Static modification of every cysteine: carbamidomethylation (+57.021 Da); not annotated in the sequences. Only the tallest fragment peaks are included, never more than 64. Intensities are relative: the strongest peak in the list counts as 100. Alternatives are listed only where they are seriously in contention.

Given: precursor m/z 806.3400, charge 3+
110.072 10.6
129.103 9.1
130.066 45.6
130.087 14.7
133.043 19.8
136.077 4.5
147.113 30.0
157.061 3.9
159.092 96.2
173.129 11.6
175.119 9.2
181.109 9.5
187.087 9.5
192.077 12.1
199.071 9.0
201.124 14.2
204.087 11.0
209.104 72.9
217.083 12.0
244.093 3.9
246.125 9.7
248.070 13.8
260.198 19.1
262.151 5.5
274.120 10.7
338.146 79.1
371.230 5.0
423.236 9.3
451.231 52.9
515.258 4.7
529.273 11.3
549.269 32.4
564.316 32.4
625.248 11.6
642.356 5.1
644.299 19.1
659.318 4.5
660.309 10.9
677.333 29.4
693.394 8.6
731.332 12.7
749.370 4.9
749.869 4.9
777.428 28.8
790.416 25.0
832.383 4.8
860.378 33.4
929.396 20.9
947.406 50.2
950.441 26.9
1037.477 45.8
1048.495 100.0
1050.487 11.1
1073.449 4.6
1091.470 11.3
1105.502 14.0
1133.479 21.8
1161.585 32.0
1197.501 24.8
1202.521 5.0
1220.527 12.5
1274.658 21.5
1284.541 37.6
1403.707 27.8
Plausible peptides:
1) ARESAESESWSCSCIQCELK: 90%
Modifications: only the fixed ones; Chemical formula: C96H153N29O38S3; Calculated mass: 2416.0093 Da; Precursor error: -4.6 ppm; Intensity explained: 49%; Bond coverage: 14 of 19; Protein match: G-protein coupled receptor-associated sorting protein 2 (GPRASP2, Q96D09); Observed mass: 2415.998 Da; Residues the ladder does not order: A1-A5, C17-E18
Ions assigned:
110.072 10.6 unassigned
129.103 9.1 y1-H2O
130.066 45.6 unassigned
130.087 14.7 y1-NH3
133.043 19.8 imm C(cam)
136.077 4.5 unassigned
147.113 30.0 y1
157.061 3.9 unassigned
159.092 96.2 imm W
173.129 11.6 unassigned
175.119 9.2 unassigned
181.109 9.5 unassigned
187.087 9.5 unassigned
192.077 12.1 unassigned
199.071 9.0 int(ES-H2O)
201.124 14.2 unassigned
204.087 11.0 unassigned
209.104 72.9 unassigned
217.083 12.0 int(ES)
244.093 3.9 unassigned
246.125 9.7 int(SW-CO)
248.070 13.8 int(SC)
260.198 19.1 y2
262.151 5.5 unassigned
274.120 10.7 int(SW)
338.146 79.1 unassigned
371.230 5.0 y3-H2O
423.236 9.3 unassigned
451.231 52.9 unassigned
515.258 4.7 b5
529.273 11.3 unassigned
549.269 32.4 y4
564.316 32.4 unassigned
625.248 11.6 unassigned
642.356 5.1 unassigned
644.299 19.1 b6
659.318 4.5 y5-H2O
660.309 10.9 y5-NH3
677.333 29.4 y5
693.394 8.6 unassigned
731.332 12.7 b7
749.370 4.9 unassigned
749.869 4.9 unassigned
777.428 28.8 unassigned
790.416 25.0 y6
832.383 4.8 a8
860.378 33.4 b8
929.396 20.9 b9-H2O
947.406 50.2 b9
950.441 26.9 y7
1037.477 45.8 y8
1048.495 100.0 unassigned
1050.487 11.1 unassigned
1073.449 4.6 unassigned
1091.470 11.3 unassigned
1105.502 14.0 unassigned
1133.479 21.8 b10
1161.585 32.0 unassigned
1197.501 24.8 y9
1202.521 5.0 b11-H2O
1220.527 12.5 b11
1274.658 21.5 unassigned
1284.541 37.6 y10
1403.707 27.8 unassigned
Apparently also in the isolation window: AHEILPNLVCCSAK/2 at m/z 806.40, with b2 209.104, b3 338.146, b4 451.231, b5 564.316, y5 625.248, y9 1048.495, y10 1161.585, y11 1274.658, y12 1403.707

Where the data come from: Organism of origin: Homo sapiens. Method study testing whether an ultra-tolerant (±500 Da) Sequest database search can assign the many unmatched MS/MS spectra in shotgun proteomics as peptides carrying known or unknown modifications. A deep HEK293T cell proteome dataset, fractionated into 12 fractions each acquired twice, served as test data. Sample details: strain: HEK293T; material: cells; method: Q Exactive, data-dependent MS/MS. Peptides were produced with trypsin as the protease. Dissociation method: HCD.